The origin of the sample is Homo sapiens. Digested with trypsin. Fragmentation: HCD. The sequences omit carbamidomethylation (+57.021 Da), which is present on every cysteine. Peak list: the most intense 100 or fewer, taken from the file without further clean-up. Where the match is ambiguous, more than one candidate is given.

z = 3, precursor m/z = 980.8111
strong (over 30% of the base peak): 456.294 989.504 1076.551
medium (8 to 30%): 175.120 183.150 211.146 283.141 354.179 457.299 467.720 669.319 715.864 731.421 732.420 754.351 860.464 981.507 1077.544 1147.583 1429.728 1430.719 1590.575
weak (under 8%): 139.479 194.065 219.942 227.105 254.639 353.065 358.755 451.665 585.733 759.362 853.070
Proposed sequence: GLSSGDVAAPEPIMGEPGQASEEFQPLAR
Chance of being right: 90%
Modifications: none
Formula: C126H198N34O45S
Precursor error: +4.9 ppm
Protein match: Ciliated left-right organizer ZP-N domains-containing protein (CIROZ, Q8N9H9)
Species: Homo sapiens
Observed mass: 2939.411 Da
Order taken from the database: G1-E16, P17-Q19, F24-Q25, P26-A28
Explained peaks: 175.120 [y1]; 183.150 [internal-PI-CO]; 211.146 [internal-PI]; 227.105 [internal-PE]; 283.141 [internal-PGQ]; 354.179 [internal-PGQA]; 456.294 [y4]; 457.299 [y4 13C]; 669.319 [b8-H2O]; 731.421 [y6]; 860.464 [y7]; 989.504 [y8]; 1076.551 [y9]; 1147.583 [y10]; 1429.728 [y13]